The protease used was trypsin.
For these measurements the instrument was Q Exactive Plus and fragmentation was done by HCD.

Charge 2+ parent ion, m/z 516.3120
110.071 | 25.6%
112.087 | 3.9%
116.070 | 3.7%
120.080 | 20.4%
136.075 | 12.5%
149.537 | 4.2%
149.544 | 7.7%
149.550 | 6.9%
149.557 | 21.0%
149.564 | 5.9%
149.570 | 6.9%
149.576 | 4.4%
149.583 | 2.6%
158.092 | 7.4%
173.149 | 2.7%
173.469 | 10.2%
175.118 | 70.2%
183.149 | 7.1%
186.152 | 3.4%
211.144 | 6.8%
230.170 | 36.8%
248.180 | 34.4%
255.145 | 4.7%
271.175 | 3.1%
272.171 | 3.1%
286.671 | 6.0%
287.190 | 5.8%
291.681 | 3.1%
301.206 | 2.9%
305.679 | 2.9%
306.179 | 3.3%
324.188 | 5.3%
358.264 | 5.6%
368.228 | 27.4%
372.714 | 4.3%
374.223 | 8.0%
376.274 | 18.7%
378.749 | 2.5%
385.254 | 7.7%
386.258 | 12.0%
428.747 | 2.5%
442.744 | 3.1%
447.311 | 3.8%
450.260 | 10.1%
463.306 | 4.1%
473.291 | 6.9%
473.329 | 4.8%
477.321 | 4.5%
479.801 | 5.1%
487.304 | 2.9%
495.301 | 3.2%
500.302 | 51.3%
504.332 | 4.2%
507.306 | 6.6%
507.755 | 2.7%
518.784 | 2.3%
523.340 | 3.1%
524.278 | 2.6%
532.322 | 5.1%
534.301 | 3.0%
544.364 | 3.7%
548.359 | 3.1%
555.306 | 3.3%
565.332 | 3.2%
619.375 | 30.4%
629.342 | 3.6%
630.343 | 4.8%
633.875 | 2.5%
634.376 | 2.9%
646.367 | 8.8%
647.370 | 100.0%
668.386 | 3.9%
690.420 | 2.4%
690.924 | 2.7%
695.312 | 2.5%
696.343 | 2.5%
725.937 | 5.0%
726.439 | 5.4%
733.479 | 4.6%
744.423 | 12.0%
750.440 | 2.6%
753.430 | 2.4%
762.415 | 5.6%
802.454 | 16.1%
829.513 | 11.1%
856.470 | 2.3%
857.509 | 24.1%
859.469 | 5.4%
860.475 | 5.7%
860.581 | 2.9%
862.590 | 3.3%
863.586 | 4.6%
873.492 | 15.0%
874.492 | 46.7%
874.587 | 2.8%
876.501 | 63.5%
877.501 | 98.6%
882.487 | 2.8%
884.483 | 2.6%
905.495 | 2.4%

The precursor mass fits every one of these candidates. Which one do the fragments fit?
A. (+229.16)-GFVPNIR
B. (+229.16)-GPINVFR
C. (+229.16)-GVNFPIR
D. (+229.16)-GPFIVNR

C, (+229.16)-GVNFPIR.

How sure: confident
Fragment ions: imm(R-NH3) (112.087), imm(F) (120.080), y1-NH3 (158.092), y1 (175.118), cleaved tag (230.170), y2-NH3 (271.175), b1 (287.190), a2 (358.264), y3-NH3 (368.228), y3 (385.254), b2 (386.258), b3 (500.302), precursor-H2O^2 (507.306), y4 (532.322), a4 (619.375), y5-NH3 (629.342), b4-NH3 (630.343), y5 (646.367), b4 (647.370), b5 (744.423), a6 (829.513), b6 (857.509)